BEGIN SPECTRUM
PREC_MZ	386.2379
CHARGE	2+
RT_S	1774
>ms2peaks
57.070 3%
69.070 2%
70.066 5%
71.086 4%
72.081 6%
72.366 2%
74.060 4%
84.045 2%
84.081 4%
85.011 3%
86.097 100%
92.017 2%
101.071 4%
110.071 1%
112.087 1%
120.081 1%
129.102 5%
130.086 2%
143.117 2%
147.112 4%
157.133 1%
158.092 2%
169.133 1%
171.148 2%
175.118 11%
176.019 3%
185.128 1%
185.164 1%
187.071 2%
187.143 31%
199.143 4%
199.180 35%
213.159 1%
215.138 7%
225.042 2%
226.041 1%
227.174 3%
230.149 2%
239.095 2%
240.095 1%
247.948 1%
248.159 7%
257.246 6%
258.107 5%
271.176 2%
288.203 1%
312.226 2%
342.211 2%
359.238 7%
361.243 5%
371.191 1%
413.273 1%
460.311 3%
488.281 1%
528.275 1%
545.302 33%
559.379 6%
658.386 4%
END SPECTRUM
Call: LLGEAIR, probability 60%; else LIGEALR, probability 40%
Neutral mass: 770.461 Da
Fragment annotation for the first candidate: [(175.12, "y1"), (288.20, "y2"), (359.24, "y3"), (488.28, "y4"), (545.30, "y5"), (658.39, "y6"), (227.17, "b2"), (158.09, "y1-NH3"), (271.18, "y2-NH3"), (342.21, "y3-NH3"), (528.28, "y5-NH3"), (199.18, "a2"), (157.13, "internal-AI-CO"), (185.13, "internal-AI"), (187.07, "internal-GE"), (240.10, "internal-GEA-H2O"), (258.11, "internal-GEA"), (371.19, "internal-LGEA"), (84.05, "Imm-E-H2O"), (86.10, "Imm-L/I"), (112.09, "Imm-R-NH3")]

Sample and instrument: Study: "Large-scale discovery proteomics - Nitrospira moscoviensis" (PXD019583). This one is from Nitrospira moscoviensis. Recorded for this sample: run type: fraction series; strain: M-1; genome: NZ_CP011801.1; material: cells; medium: NOB mineral salts medium with nitrite; setting: membrane bioreactor, steady state; extract: soluble protein fraction, high pH reversed-phase fractionated; fraction: high pH fraction 4. The sample was digested using trypsin. Source instrument: Q Exactive.